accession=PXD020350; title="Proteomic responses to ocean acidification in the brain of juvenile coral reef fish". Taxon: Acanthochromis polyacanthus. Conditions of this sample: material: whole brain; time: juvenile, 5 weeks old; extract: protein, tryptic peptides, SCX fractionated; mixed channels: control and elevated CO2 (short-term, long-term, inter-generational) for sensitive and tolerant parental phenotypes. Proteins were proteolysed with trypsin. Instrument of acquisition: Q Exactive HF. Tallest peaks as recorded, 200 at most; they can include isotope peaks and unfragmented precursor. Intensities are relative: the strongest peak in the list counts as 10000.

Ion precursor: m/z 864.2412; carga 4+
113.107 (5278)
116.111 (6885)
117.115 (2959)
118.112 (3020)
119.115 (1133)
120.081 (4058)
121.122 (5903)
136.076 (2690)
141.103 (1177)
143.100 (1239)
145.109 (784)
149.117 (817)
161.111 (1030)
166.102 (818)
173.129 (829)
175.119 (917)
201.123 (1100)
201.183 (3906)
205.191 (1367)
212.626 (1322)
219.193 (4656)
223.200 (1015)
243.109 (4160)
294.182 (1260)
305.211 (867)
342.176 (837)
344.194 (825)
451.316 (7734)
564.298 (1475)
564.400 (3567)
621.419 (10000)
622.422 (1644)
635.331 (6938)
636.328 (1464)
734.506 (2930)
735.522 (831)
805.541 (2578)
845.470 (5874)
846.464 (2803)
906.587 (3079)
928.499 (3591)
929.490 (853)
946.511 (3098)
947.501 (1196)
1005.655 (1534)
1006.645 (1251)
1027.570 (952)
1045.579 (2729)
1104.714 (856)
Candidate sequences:
1. [iTRAQ8plex]-SGDAPITVNQLGAAYVSATTGAVVTALGLK[iTRAQ8plex]: 0.90
PTMs: an iTRAQ 8-plex tag on the N-terminus and an iTRAQ 8-plex tag on K30
Molecular formula: C139[13C]14H257N39[15N]2O48
Explained intensity: 74%
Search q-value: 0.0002
Source protein: Sidoreflexin (A0A3Q1GE95)
Position in protein: 173-202
Protein's organism: Acanthochromis polyacanthus
Measured neutral mass: 3452.936 Da
Annotation:
ion	m/z
y3	621.419
y1	451.316
b4	635.331
reporter ion	116.111
reporter ion	121.122
b6	845.470
reporter ion	113.107
internal NQ	243.109
b7-H2O	928.499
y2	564.400
b7	946.511
y6	906.587
reporter ion	118.112
reporter ion	117.115
y4	734.506
b8	1045.579
immonium Y	136.076
y5	805.541
y3+i	622.422
y7	1005.655
b3	564.298
reporter ion	119.115
internal TV	201.123
b8-H2O	1027.570
tag ion	305.211
y8	1104.714
internal VNQ	342.176
internal TV-CO	173.129